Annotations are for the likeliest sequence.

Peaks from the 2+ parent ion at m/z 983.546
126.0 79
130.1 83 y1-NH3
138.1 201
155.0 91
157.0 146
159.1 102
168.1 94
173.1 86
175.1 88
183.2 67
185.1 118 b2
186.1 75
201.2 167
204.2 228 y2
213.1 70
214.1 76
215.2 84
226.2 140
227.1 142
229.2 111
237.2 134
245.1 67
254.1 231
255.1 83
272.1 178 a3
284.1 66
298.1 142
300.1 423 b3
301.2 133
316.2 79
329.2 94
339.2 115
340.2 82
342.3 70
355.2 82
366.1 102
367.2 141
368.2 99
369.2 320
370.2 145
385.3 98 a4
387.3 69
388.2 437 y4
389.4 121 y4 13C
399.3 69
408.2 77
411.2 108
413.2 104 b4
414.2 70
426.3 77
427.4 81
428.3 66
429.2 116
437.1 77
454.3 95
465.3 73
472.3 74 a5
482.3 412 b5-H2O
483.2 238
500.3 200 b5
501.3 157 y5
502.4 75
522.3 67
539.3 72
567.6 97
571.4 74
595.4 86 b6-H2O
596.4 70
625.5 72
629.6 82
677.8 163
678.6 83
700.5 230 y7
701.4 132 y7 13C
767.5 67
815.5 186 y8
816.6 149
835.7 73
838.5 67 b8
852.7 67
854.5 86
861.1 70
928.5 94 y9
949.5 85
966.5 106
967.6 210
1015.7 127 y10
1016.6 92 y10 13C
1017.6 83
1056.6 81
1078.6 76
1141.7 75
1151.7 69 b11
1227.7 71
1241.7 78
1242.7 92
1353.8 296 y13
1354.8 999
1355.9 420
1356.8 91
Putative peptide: ALDLSIPQLSLDAQLPSGK, near certain, 99%
Modified residues: none
Calculated monoisotopic mass: 1965.0783 Da
Protein match: Periaxin (Prx, O55103)
Protein's organism: Mus musculus
Neutral mass: 1965.077 Da
Termini: one end was not made by the enzyme
Residues whose order the peaks leave open: A1-L2, P7-Q8, A13-Q14, P16-S17, G18-K19

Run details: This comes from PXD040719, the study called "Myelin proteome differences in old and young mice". The sample was taken from Mus musculus. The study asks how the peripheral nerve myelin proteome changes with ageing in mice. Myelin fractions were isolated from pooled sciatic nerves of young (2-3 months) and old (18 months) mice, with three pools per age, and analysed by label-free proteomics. Sample details: strain: C57BL/6J; material: sciatic nerve myelin fraction (pooled nerves); extract: myelin isolated by sucrose gradient ultracentrifugation. The protease here was trypsin. Setup: Orbitrap Fusion Lumos, HCD. Fragments were measured at unit resolution, so match them within 0.5 m/z.